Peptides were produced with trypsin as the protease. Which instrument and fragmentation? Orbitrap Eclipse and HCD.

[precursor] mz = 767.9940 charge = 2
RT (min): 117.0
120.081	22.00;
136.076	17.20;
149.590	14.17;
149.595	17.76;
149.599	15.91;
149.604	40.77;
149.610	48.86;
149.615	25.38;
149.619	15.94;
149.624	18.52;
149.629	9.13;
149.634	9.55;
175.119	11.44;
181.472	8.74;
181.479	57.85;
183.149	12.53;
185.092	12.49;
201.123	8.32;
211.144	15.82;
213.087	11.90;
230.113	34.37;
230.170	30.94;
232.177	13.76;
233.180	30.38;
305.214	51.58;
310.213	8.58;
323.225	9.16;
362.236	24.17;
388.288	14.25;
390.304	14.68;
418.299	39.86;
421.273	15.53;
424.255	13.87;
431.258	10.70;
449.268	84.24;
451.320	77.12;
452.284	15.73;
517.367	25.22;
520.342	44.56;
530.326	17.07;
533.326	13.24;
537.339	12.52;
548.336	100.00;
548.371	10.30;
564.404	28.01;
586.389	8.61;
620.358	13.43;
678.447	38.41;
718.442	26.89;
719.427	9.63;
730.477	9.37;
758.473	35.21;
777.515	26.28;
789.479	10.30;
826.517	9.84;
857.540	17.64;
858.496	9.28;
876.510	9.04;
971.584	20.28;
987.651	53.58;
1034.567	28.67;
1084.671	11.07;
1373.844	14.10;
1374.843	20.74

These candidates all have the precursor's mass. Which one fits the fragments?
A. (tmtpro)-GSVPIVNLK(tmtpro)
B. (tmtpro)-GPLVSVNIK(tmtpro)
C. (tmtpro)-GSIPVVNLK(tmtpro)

A, sequence (tmtpro)-GSVPIVNLK(tmtpro). Matched fragment ions of the b and y series: 12 for A, 9 for B and 10 for C.

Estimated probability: 99%
Fragment ions: 183.149 (internal PI-CO), 211.144 (internal PI), 305.214 (whole tag), 310.213 (internal VPI), 362.236 (b1), 421.273 (a2), 424.255 (internal PIVN), 431.258 (b2-H2O), 449.268 (b2), 451.320 (y1), 520.342 (a3), 530.326 (b3-H2O), 537.339 (internal PIVNL), 548.336 (b3), 564.404 (y2), 678.447 (y3), 730.477 (a5), 758.473 (b5), 777.515 (y4), 857.540 (b6), 971.584 (b7), 987.651 (y6), 1084.671 (b8)